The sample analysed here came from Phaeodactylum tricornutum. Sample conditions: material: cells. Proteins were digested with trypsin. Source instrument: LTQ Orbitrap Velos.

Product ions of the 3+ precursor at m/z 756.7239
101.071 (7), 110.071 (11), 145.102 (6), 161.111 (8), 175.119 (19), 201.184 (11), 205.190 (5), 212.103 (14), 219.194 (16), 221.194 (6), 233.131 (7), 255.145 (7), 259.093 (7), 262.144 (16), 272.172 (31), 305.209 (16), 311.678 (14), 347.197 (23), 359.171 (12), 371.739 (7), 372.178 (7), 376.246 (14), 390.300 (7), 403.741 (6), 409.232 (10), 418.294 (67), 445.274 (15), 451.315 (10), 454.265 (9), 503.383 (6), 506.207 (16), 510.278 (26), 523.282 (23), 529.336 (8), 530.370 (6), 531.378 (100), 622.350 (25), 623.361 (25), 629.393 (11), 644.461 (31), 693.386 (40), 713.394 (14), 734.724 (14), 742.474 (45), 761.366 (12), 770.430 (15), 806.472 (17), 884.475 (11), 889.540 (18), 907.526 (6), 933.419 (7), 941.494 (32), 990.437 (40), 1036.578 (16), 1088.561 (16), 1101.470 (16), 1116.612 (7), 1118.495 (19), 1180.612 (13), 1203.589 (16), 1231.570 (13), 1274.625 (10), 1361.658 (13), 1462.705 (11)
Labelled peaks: 175.12 y1 | 272.17 y2 | 409.23 y3 | 510.28 y4 | 623.36 y5 | 770.43 y6 | 884.48 y7 | 941.49 y8 | 1088.56 y9 | 1203.59 y10 | 1274.63 y11 | 1361.66 y12 | 1462.71 y13 | 376.25 b1 | 523.28 b2 | 622.35 b3 | 693.39 b4 | 806.47 b5 | 907.53 b6 | 1180.61 b9 | 255.15 y2-NH3 | 629.39 b4-CH4SO | 742.47 b5-CH4SO | 1116.61 b9-CH4SO | 110.07 immonium H
Sequence: [+304.2054]-AM[+15.9949]VALTSADFGNFITHPR
Posterior probability: 99%
Molecular formula: C94[13C]7H158N27[15N]O29S; Precursor mass error: -7.8 ppm; Explained intensity: 42%; Cleavages seen: 17 of 17; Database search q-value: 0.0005; Protein: Uncharacterized protein (PTTT1_LOCUS1601, A0A8J9RXW3); Residues: 148-165; Organism: Phaeodactylum tricornutum; Observed mass: 2267.150 Da